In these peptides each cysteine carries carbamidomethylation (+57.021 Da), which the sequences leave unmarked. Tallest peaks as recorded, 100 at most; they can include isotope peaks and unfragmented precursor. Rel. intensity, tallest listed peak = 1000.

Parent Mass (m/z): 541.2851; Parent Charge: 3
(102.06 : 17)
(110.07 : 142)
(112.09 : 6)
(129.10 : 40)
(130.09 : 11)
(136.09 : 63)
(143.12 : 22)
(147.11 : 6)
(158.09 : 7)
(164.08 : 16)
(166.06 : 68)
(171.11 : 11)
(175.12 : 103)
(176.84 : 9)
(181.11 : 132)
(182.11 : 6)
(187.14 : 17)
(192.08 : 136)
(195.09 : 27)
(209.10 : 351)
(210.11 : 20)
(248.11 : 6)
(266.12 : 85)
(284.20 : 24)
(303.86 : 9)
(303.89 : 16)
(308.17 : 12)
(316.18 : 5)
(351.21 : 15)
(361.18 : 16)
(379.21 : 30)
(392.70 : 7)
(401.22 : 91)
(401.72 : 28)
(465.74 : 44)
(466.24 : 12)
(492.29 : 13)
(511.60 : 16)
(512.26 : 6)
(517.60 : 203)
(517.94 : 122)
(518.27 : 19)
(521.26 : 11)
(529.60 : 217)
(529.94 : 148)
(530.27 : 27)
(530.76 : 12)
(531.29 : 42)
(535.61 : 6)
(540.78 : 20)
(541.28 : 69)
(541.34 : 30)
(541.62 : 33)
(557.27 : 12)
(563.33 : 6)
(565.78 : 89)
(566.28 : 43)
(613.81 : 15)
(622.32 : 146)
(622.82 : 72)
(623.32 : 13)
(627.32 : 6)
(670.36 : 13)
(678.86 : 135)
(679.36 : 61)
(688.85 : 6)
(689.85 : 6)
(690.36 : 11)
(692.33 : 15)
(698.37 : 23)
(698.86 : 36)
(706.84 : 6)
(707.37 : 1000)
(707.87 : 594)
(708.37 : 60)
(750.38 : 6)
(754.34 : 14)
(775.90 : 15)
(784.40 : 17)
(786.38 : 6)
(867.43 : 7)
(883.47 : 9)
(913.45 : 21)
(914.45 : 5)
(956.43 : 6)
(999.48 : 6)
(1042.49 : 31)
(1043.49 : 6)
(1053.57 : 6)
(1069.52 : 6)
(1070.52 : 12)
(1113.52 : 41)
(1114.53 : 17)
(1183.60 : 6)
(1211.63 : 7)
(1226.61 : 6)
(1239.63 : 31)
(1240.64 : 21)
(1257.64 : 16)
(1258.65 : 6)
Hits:
1. AHGLLAEENRGLGER | 99%
Molecular formula: C67H112N24O23
Cleavages seen: 11 of 14
Taxon: Homo sapiens
Precursor neutral mass: 1620.833 Da
Matched peaks: y13^2+ at 707.37, y13^2+ isotope at 707.87, b2 at 209.10, y14^3+ at 517.60, y11^2+ at 622.32, immonium H at 110.07, y12^2+ at 678.86, a2 at 181.11, y14^3+ isotope at 517.94, y1 at 175.12, y7^2+ at 401.22, y10^2+ at 565.78, b3 at 266.12, y11^2+ isotope at 622.82, precursor^3+ at 541.28, y12^2+ isotope at 679.36, y13^2+ 2nd isotope at 708.37, y8^2+ at 465.74, y10^2+ isotope at 566.28, y5 at 531.29, y10-17 at 1113.52, y13-17^2+ at 698.86, precursor^3+ isotope at 541.62, y9-17 at 1042.49, b4 at 379.21, y7^2+ isotope at 401.72, internal HG at 195.09, internal GLL at 284.20, y13-18^2+ at 698.37, internal GL-28 at 143.12, y8-17 at 913.45, b2 isotope at 210.11, y14^3+ 2nd isotope at 518.27, y7-17 at 784.40, immonium E at 102.06, y10-17 isotope at 1114.53, y3 at 361.18, y14^2+ at 775.90, a4 at 351.21, y11-17^2+ at 613.81, b5 at 492.29, y6-17 at 670.36, y11^2+ 2nd isotope at 623.32, y10-17^2+ at 557.27, y8^2+ isotope at 466.24, internal HGL at 308.17, internal GL at 171.11, y7-17^2+ at 392.70, y1-17 at 158.09, immonium R-17 at 112.09, precursor-17^3+ at 535.61, y9-17 isotope at 1043.49, b3-18 at 248.11, b6 at 563.33, a2 isotope at 182.11, y11-17 at 1226.61, y8-17 isotope at 914.45

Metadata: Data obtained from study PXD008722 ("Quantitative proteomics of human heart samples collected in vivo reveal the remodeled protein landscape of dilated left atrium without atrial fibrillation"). Taxonomy: Homo sapiens. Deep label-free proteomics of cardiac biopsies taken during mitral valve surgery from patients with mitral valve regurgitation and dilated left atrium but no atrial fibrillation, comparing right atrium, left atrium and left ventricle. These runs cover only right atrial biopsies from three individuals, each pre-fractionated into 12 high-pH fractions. Experimental condition: material: right atrium biopsy; clinical group: mitral valve regurgitation; fraction: 12. Peptides were produced with trypsin as the protease. Precursors were fragmented using HCD; instrument: Q Exactive.